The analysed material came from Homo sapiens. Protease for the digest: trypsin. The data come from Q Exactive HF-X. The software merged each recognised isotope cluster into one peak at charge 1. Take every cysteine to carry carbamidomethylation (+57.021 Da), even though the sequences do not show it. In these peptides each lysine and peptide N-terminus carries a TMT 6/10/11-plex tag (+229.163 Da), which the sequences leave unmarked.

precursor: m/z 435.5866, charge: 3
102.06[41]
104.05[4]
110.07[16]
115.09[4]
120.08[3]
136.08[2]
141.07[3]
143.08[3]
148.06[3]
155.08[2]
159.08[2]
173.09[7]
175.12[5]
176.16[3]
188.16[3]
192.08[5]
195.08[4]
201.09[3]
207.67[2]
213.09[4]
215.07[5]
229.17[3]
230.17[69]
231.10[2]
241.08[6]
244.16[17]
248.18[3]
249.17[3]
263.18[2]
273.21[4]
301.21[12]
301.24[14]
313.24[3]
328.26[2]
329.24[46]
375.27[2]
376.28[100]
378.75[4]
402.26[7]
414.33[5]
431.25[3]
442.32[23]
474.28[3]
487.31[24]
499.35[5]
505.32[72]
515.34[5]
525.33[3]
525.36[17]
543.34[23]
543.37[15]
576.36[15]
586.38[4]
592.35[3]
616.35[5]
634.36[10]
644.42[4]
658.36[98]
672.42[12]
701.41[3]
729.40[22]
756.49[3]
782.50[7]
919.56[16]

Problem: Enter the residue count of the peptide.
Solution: 8 residues long.

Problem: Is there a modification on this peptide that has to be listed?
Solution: No, none to report.

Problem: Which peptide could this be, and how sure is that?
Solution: AELDAAEK (near certain)

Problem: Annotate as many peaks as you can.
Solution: 102.06 is imm. E, 115.09 is int. AA-CO, 143.08 is int. AA, 173.09 is int. AE-CO, 201.09 is int. AE, 230.17 is whole tag, 244.16 is y2-H2O++, 273.21 is a1+, 301.21 is b1+, 376.28 is y1+, 402.26 is a2+, 487.31 is y2-H2O+, 505.32 is y2+, 515.34 is a3+, 525.33 is b3-H2O+, 543.34 is b3+, 576.36 is y3+, 658.36 is b4+, 701.41 is a5+, 729.40 is b5+

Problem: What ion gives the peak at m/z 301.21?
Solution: m/z 301.21 is b1+: the first residue (A), charge 1+.

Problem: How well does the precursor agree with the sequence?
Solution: m/z calculated: 435.5869. Resulting error: -0.7 ppm.